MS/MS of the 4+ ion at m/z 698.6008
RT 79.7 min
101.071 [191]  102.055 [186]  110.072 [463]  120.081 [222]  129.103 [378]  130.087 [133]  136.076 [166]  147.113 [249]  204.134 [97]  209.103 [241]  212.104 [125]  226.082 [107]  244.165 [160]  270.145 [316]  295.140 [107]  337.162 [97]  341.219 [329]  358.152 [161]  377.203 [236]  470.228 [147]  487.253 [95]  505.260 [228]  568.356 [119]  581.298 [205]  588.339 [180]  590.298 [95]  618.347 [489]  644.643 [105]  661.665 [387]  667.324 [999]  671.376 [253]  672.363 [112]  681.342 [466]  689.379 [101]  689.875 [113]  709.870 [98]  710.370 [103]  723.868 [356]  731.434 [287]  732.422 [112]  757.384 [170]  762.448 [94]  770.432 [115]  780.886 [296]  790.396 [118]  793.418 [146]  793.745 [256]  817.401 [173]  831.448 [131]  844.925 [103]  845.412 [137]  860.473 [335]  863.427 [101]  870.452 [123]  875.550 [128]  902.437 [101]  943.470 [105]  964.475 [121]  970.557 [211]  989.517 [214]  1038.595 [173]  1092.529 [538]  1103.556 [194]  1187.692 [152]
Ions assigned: y1 (147.11) | y3 (377.20) | y4 (505.26) | y5 (618.35) | y6 (731.43) | y7 (860.47) | y8 (989.52) | y9 (1103.56) | b10++ (581.30) | b12++ (667.32) | b13++ (723.87) | b14++ (780.89) | b15++ (844.93) | b17+++ (644.64) | y1-H2O (129.10) | y1-NH3 (130.09) | y4-H2O (487.25) | imm Q (101.07) | imm E (102.06) | imm F (120.08)
Candidate: KDDEVFRTAVGDLNQNEEILQTEK (very high)
Modified residues: none | Molecular formula: C118H191N33O45 | Intensity explained: 42% | Bond coverage: 12 of 23 | Order not shown by the fragments: K1-V10, G11-D12, T22-E23

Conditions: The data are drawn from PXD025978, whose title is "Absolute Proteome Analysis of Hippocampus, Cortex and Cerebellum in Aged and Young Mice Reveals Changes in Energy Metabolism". The sample derives from Mus musculus. The sample: strain: C57BL/10J; extract: SDS lysate, MED FASP LysC and trypsin digest. Digestion of the proteins employed trypsin. MS instrument: Q Exactive HF | fragmentation: HCD.